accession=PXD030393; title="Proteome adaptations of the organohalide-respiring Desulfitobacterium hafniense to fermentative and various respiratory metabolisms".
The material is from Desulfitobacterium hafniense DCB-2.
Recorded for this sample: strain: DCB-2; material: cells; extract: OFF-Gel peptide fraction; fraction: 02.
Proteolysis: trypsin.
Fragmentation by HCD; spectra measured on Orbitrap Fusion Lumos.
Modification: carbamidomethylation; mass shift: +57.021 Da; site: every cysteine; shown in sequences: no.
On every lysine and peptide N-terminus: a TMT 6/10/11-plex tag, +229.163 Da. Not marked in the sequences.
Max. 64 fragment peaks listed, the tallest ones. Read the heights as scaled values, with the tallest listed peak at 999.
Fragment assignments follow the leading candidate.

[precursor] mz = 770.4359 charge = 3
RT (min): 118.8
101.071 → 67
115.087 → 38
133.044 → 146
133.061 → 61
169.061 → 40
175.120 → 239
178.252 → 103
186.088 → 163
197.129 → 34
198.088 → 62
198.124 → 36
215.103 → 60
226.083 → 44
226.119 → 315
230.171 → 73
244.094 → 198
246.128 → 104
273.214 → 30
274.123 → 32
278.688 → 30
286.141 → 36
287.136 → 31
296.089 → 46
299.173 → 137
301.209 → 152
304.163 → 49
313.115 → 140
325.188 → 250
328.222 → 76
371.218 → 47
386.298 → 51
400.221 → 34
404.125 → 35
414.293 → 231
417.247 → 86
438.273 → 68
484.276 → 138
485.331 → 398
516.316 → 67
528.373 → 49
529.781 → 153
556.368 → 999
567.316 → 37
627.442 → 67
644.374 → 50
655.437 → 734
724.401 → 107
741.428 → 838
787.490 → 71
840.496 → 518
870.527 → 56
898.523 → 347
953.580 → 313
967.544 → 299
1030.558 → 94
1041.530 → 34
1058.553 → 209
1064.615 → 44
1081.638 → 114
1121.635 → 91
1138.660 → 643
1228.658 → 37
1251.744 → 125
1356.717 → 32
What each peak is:
175.12  y1 +R
304.16  y2 +E
417.25  y3 +L
516.32  y4 +V
644.37  y5 +Q
741.43  y6 +P
371.22  y6 2+
840.50  y7 +V
953.58  y8 +I
1081.64  y9 +Q
1138.66  y10 +G
1251.74  y11 +I
301.21  b1 +A
414.29  b2 +I
485.33  b3 +A
556.37  b4 +A
655.44  b5 +V
898.52  b7 +DQ
1058.55  b8 +C
1228.66  b10 +IG
1356.72  b11 +Q
287.14  y2-NH3
400.22  y3-NH3
724.40  y6-NH3
1064.62  y9-NH3
1121.64  y10-NH3
1041.53  b8-NH3
273.21  a1
386.30  a2
528.37  a4
627.44  a5
870.53  a7
1030.56  a8
186.09  int(GQ)
197.13  int(VP)
198.12  int(PQ-CO)
215.10  int(VD)
226.12  int(PQ)
244.09  int(DQ)
246.13  int(CI-CO)
274.12  int(CI)
286.14  int(AVD)
299.17  int(IGQ)
325.19  int(VPQ)
404.13  int(DQC)
438.27  int(QIVP)
567.32  int(PQVLE)
101.07  Imm-Q
133.04  Imm-C(cam)
230.17  intact tag
First choice: AIAAVDQCIGQIVPQVLER
Assignment confidence: secure, 99%
Close rivals: none
Theoretical neutral mass: 2308.2776 Da
Backbone bonds with an ion: 17 of 18
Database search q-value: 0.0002
Protein's organism: Desulfitobacterium hafniense
Observed mass: 2308.286 Da
Stretches of unproven order: D6-Q7